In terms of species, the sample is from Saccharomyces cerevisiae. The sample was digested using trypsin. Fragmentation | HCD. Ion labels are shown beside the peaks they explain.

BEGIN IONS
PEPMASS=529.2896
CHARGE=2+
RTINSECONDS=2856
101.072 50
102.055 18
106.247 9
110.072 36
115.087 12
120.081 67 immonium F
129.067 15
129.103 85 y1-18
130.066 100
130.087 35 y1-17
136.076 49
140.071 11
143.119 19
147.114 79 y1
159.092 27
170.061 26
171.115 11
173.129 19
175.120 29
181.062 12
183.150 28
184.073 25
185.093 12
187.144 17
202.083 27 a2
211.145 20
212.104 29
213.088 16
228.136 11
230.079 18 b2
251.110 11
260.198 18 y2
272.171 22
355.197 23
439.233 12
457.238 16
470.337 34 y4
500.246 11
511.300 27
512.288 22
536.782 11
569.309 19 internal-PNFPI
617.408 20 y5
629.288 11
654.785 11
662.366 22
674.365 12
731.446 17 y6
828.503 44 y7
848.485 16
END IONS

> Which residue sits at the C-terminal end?
It is lysine (K).

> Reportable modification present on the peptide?
No, nothing to report.

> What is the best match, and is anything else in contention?
1. NDPNFPILK [almost certain]

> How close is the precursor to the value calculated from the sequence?
Theoretical m/z 529.2875; mass error +4.0 ppm.

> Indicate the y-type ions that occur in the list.
y1, y2, y4, y5, y6 and y7.

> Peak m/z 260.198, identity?
What appears at m/z 260.198 is y2, namely the last 2 residues (LK), charge 1+.